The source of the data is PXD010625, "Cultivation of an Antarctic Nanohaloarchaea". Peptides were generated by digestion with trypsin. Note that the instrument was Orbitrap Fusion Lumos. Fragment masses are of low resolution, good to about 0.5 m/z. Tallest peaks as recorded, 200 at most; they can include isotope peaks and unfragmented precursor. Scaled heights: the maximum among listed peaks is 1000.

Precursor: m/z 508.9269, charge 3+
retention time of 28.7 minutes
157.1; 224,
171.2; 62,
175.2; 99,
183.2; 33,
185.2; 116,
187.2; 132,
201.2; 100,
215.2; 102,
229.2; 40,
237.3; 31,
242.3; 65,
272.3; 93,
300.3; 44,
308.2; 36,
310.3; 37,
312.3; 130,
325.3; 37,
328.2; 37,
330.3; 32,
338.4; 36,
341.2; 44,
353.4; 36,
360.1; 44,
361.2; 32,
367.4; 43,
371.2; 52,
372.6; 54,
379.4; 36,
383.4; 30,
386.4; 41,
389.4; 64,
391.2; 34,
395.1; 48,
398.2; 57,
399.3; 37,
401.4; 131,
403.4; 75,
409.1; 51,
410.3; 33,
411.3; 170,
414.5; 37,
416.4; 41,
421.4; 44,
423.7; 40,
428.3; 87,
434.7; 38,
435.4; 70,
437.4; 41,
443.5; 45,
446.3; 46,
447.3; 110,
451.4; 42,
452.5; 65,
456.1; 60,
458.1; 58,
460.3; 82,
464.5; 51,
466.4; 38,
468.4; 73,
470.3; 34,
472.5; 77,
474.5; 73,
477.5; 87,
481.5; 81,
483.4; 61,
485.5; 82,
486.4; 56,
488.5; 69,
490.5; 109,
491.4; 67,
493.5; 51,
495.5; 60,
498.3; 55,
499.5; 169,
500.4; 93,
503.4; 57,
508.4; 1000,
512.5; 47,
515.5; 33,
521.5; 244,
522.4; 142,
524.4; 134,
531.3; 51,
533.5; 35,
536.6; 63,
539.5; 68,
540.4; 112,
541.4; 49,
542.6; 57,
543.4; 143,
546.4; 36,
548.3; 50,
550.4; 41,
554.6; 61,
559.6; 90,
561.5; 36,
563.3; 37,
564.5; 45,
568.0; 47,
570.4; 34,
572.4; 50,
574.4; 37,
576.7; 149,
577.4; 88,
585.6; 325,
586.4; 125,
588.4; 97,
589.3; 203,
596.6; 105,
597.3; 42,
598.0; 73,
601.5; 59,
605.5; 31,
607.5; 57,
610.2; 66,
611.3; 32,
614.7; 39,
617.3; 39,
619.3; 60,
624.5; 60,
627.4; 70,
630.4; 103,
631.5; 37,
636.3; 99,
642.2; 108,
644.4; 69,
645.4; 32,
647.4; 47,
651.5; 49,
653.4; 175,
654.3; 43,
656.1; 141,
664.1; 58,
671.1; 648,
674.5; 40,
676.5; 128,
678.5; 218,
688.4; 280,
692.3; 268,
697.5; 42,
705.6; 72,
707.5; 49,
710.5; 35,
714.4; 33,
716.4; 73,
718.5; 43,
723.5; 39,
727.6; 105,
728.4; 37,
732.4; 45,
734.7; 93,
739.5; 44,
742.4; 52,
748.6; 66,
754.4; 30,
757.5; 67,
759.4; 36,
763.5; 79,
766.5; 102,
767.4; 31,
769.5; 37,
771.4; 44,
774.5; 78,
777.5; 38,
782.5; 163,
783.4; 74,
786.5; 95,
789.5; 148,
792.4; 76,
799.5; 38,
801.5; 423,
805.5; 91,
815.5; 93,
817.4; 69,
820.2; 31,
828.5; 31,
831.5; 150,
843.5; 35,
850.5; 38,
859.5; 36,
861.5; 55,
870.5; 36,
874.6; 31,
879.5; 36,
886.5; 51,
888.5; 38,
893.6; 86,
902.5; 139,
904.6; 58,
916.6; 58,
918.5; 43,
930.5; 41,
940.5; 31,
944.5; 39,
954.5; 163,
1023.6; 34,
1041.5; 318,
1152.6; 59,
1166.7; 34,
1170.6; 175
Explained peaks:
ion	m/z
a2 or y1-H2O	157.1
y1	175.2
b2	185.2
b3	242.3
y2	312.3
y3	411.3
y8++	521.5
y4	524.4
y9++	585.6
b11++	607.5
y5	653.4
y5 M+1	654.3
y11++	671.1
y12++	727.6
y6	782.5
y6 M+1	783.4
y7	954.5
y8	1041.5
y9	1170.6
Likeliest peptide: ALGLESD(cam)EEIVHR (75%) or ALGLESDE(cam)EIVHR (10%)
Positional isomers that this scan does not fully resolve.